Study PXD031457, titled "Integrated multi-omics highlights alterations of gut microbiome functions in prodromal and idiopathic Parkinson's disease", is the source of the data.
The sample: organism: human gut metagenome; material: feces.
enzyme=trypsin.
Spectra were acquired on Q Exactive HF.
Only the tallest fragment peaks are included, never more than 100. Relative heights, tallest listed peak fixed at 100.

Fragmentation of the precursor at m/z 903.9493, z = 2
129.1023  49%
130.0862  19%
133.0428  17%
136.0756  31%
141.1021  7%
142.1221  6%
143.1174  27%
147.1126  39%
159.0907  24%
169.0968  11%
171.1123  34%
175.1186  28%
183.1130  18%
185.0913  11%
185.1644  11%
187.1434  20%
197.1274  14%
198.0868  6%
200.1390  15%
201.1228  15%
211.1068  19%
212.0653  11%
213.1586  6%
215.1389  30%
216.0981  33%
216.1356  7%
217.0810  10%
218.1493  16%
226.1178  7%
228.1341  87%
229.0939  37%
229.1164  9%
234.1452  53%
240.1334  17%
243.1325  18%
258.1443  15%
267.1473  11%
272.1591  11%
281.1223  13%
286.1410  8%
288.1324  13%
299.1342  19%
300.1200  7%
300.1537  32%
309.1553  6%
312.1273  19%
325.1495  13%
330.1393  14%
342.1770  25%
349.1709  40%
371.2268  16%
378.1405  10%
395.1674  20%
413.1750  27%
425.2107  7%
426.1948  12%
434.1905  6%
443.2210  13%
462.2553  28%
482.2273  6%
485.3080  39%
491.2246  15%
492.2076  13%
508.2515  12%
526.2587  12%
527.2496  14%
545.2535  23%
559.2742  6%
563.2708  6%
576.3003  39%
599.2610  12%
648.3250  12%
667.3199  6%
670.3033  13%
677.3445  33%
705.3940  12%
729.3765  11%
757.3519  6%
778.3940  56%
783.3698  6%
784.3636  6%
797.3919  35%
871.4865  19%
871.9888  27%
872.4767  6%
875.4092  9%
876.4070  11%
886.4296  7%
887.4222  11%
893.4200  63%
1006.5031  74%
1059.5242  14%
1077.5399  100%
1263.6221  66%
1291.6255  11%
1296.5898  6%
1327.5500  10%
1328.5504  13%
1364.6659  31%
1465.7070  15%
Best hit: INNTTWALDTTNLDSK
Estimated confidence: 99%
Modified residues: none
Chemical formula: C77H123N21O29
Theoretical neutral mass: 1805.8796 Da
Precursor error: +2.5 ppm
Bonds covered: 14 of 15
Neutral mass: 1805.884 Da
Order taken from the database: I1-N2
Fragment matches:
129.1023	y1-H2O+
130.0862	y1-NH3+
147.1126	y1+
159.0907	imm(W)
198.0868	int NT-H2O
200.1390	a2+
201.1228	int LD-CO
211.1068	b2-NH3+
216.0981	int NT
216.1356	y2-H2O+
217.0810	int DT
228.1341	b2+
229.0939	int NN
229.1164	int LD
234.1452	y2+
288.1324	int TW
300.1537	int ALD
312.1273	int NNT-H2O
325.1495	b3-NH3+
330.1393	int NNT
342.1770	b3+
349.1709	y3+
425.2107	b4-H2O+
426.1948	b4-NH3+
443.2210	b4+
462.2553	y4+
526.2587	b5-H2O+
527.2496	b5-NH3+
559.2742	y5-NH3+
576.3003	y5+
677.3445	y6+
778.3940	y7+
783.3698	b7-H2O+
784.3636	b7-NH3+
875.4092	y8-H2O+
893.4200	y8+
1006.5031	y9+
1059.5242	y10-H2O+
1077.5399	y10+
1263.6221	y11+
1364.6659	y12+
1465.7070	y13+